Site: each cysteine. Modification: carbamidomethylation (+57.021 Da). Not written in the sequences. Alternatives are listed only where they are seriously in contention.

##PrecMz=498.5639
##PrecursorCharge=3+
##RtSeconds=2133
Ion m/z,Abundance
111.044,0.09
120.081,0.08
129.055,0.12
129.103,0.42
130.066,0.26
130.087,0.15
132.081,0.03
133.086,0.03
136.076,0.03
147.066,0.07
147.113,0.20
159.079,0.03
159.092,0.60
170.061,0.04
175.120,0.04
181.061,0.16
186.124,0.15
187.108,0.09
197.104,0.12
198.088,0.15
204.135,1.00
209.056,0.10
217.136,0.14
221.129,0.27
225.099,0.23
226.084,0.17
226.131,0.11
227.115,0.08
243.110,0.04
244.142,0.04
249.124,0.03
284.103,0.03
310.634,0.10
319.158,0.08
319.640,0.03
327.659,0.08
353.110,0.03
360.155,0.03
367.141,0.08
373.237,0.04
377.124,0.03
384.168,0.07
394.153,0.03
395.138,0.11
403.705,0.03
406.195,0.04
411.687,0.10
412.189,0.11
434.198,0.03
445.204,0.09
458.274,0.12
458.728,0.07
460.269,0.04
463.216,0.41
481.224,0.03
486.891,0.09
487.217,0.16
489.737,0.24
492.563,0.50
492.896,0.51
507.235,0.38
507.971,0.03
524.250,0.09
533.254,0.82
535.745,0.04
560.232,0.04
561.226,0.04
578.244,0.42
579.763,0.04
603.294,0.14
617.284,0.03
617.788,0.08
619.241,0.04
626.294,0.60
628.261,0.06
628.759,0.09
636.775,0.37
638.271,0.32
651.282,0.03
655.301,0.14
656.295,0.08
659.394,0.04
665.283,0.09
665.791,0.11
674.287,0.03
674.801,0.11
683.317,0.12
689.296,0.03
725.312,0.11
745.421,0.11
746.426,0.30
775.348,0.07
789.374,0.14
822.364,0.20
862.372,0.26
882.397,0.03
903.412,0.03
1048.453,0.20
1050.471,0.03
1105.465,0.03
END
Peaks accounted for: immonium F (120.081); y1-H2O (129.103); y1-NH3 (130.087); y1 (147.113); immonium W (159.092); y2-H2O (186.124); y2-NH3 (187.108); y2 (204.135); b2-H2O (225.099); b2-NH3 (226.084); SR-H2O internal (226.131); b2 (243.110); SR internal (244.142); b5-H2O²⁺ (327.659); PFN(deam) internal (360.155); y4 (406.195); y8²⁺ (411.687); y5-H2O (445.204); b7²⁺ (458.728); y5 (463.216); y9-NH3²⁺ (481.224); y9²⁺ (489.737); p-H2O³⁺ (492.563); p-H2O³⁺ M+1 (492.896); b8-H2O²⁺ (507.235); y10-H2O²⁺ (524.250); y10²⁺ (533.254); b9-H2O²⁺ (535.745); y6-H2O (560.232); y6 (578.244); y11-H2O²⁺ (617.284); PFN(deam)GSD internal (619.241); y11²⁺ (626.294); b11-H2O²⁺ (636.775); b5-NH3 (655.301); b12-H2O²⁺ (665.283); b12-H2O²⁺ M+1 (665.791); b12²⁺ (674.287); y12-NH3²⁺ (674.801); y12²⁺ (683.317); y7 (725.312); y8 (822.364)
Suggested sequence: QNWSRPFN(deam)GSDGK (very strong, 99%)
Modified residues: deamidation on N8 | Theoretical neutral mass: 1492.6695 Da | Precursor error: +0.2 ppm | Share of listed intensity explained: 64% | Backbone bonds with an ion: 11 of 12 | Source protein: D(2) dopamine receptor (DRD2, P14416) | Location: 16-28

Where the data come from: Sample organism: Homo sapiens. Protease: trypsin. Fragmentation = HCD.